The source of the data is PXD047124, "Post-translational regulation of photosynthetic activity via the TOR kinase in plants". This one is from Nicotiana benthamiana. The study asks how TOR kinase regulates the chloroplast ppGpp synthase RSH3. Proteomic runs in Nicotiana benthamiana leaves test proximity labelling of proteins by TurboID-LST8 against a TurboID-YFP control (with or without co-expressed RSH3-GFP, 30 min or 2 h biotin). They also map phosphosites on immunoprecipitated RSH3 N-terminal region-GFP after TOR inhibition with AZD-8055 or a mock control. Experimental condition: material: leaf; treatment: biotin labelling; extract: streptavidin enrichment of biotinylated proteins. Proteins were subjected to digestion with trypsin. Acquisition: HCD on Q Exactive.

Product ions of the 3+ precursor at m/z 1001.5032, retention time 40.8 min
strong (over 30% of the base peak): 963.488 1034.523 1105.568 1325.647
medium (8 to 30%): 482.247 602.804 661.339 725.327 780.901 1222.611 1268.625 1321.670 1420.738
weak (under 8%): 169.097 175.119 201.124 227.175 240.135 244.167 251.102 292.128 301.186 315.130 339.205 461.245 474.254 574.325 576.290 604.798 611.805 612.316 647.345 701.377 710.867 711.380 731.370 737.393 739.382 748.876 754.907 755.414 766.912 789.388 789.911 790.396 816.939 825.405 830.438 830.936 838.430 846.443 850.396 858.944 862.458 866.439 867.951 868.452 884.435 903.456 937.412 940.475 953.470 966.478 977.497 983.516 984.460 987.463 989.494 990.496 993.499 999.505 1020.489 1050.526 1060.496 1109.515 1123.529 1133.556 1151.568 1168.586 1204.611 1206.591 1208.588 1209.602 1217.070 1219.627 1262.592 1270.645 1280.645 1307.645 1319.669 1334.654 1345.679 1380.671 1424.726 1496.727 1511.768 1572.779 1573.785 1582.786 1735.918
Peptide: LGPSDGLSHVSTAVVGTVGYAAPEYIQTGR
Estimated confidence: highly likely, 90%
PTMs: none; Backbone bonds with an ion: 17 of 29; From protein: non-specific serine/threonine protein kinase (LOC104236293, A0A1U7XNH6); Observed mass: 3001.488 Da
Annotated peaks:
internal AP 169.097
y1 175.119
internal LS 201.124
internal AAP 240.135
internal GYA 292.128
y4 461.245
b10^2 482.247
y5 574.325
b12^2 576.290
b13-H2O^2 602.804
b13^2 611.805
b14^2 661.339
b15^2 710.867
y6 737.393
b16^2 739.382
b17-H2O^2 780.901
b17^2 789.911
b18-H2O^2 830.438
b18-H2O^2 13C 830.936
b19-H2O^2 858.944
y7 866.439
b19^2 867.951
b19^2 13C 868.452
b20-H2O^2 940.475
b10 963.488
y9 1034.523
b11 1050.526
y10 1105.568
b24^2 1133.556
b12 1151.568
b13 1222.611
y11 1268.625
y12-H2O 1307.645
b14 1321.670
y12 1325.647
b15 1420.738
y13 1424.726
y15 1582.786